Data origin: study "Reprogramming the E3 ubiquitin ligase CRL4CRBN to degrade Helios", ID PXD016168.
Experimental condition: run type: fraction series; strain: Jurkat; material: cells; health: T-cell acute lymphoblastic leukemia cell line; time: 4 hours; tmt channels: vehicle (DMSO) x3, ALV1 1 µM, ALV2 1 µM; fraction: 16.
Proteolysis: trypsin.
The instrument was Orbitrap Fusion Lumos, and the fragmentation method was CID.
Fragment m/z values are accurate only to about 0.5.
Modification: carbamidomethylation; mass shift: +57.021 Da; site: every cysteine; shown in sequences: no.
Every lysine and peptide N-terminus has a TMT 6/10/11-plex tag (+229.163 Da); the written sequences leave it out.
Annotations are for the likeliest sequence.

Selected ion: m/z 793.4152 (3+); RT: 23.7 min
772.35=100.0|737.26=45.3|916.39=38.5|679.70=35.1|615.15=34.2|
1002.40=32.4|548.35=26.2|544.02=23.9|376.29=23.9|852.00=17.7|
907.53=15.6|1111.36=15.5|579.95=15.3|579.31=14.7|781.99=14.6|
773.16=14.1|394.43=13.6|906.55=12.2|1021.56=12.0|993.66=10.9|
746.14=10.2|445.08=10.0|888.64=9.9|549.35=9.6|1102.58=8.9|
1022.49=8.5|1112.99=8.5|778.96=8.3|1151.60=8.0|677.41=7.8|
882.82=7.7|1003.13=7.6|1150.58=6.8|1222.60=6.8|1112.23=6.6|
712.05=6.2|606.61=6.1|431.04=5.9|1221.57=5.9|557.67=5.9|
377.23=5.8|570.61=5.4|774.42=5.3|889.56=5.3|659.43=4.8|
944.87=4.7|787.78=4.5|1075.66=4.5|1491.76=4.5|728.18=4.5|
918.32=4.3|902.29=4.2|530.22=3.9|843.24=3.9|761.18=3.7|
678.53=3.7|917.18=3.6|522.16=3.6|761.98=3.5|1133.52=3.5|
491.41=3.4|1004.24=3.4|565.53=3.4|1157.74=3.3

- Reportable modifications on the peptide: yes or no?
  No modification to report.

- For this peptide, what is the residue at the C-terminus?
  The residue is lysine (K).

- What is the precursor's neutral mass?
  2377.224 Da, found by subtracting 1.00728 from the m/z and multiplying the difference by 3.

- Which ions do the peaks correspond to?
  376.29 (y(1)+), 377.23 (y(1)+ 13C), 394.43 (b(3)++), 445.08 (b(4)++), 491.41 (y(2)+), 544.02 (b(6)++), 548.35 (y(3)+), 549.35 (y(3)+ 13C), 579.31 (b(7)++), 615.15 (b(8)++), 659.43 (y(4)-H2O+), 677.41 (y(4)+), 678.53 (y(4)+ 13C), 679.70 (b(9)++), 737.26 (b(10)++), 746.14 (y(12)++), 774.42 (y(5)-NH3+), 888.64 (b(4)+), 906.55 (y(6)+), 916.39 (b(13)++), 1002.40 (b(15)++), 1021.56 (y(7)+), 1022.49 (y(7)+ 13C), 1133.52 (y(8)-NH3+), 1150.58 (y(8)+), 1157.74 (b(7)+), 1221.57 (y(9)+)

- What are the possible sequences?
  KAETPTAAEDDNEGDK
Reliability: 99%

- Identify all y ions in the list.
  y1, y2, y3, y4, y6, y7, y8, y9 and y12.

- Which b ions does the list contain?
  b3, b4, b6, b7, b8, b9, b10, b13 and b15.

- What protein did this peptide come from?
  Eukaryotic translation initiation factor 5B (EIF5B, O60841), residues 298 to 313.